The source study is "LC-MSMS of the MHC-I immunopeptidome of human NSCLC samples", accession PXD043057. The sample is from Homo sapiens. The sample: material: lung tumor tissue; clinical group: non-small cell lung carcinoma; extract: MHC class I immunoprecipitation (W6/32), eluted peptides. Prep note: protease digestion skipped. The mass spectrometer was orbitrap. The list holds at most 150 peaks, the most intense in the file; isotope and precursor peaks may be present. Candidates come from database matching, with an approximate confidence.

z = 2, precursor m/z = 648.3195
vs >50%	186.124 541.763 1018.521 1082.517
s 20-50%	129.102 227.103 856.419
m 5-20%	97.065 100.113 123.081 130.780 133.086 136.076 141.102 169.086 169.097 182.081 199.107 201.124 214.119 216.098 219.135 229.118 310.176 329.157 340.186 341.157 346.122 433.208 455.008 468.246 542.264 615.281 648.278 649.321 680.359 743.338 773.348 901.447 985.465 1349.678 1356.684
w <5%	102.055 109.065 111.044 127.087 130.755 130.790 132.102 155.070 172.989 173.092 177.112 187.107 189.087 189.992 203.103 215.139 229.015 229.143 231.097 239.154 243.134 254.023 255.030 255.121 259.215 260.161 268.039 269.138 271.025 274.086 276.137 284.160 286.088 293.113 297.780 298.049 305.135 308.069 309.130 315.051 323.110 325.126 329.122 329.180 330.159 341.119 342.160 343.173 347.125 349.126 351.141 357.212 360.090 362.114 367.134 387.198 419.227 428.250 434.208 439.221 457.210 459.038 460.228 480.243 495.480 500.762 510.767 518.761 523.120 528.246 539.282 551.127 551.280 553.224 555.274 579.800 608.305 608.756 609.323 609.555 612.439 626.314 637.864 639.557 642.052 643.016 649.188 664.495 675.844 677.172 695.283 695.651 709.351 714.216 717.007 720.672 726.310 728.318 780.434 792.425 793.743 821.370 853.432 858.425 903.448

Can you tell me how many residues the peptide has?
11 amino acid residues.

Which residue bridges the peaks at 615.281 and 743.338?
Gap of 128.057 observed, consistent with residue mass 128.059 for glutamine (Q).

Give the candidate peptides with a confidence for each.
NVPELQSAM[Oxidation]KY
P(correct): 99%
Lower-ranked matches: nothing close

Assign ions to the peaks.
182.081 is y1 +Y | 310.176 is y2 +K | 457.210 is y3 +M[Oxidation] | 528.246 is y4 +A | 615.281 is y5 +S | 743.338 is y6 +Q | 856.419 is y7 +L | 985.465 is y8 +E | 1082.517 is y9 +P | 541.763 is y9^2+ | 214.119 is b2 +NV | 551.280 is y5-64 | 726.310 is y6-17 | 792.425 is y7-64 | 1018.521 is y9-64 | 186.124 is a2 | 199.107 is internal PE-28 | 215.139 is internal EL-28 | 216.098 is internal QS | 227.103 is internal PE | 243.134 is internal EL | 276.137 is internal M[Oxidation]K | 329.180 is internal LQS | 340.186 is internal PEL | 434.208 is internal SAM[Oxidation]K | 468.246 is internal PELQ | 555.274 is internal PELQS | 626.314 is internal PELQSA | 102.055 is Imm-E | 136.076 is Imm-Y | 542.264 is y9^2+ iso1

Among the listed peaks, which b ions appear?
b2.

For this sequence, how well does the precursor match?
Error +1.3 ppm vs. calculated m/z 648.3186.

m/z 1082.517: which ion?
m/z 1082.517 represents y9, namely the last 9 residues (PELQSAMKY), charge 1+.